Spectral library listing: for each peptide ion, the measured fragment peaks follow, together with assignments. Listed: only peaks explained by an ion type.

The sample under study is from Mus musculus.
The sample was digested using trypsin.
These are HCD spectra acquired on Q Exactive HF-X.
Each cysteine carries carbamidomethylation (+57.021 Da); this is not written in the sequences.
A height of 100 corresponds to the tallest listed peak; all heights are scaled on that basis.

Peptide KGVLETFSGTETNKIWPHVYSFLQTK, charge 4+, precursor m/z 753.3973
101.072;22 [immonium Q], 102.055;16 [immonium E]
110.072;38 [immonium H], 120.081;54 [immonium F]
129.103;100 [y1-H2O+], 130.086;19 [y1-NH3+]
136.076;32 [immonium Y], 147.113;46 [y1+]
159.092;34 [immonium W], 248.161;28 [y2+]
610.329;35 [y10++], 628.370;17 [b6+]
676.019;34 [b18+++], 676.351;55 [b18+++ isotope]
703.366;17 [y11++], 723.400;34 [y6+]
748.900;29 [parent-H2O++++], 749.146;72 [parent-NH3++++]
749.393;80 [parent-NH3++++ isotope], 775.434;15 [b7+]
803.431;24 [b15++], 862.469;16 [b8+]
880.978;18 [y14++], 886.469;84 [y7+]
896.467;28 [b16++], 919.489;15 [b9+]
931.506;23 [y15++], 944.996;16 [b17++]
985.537;45 [y8+], 1013.520;15 [b18++]
1118.573;15 [y19++], 1219.649;24 [y10+]
Confidence: 99%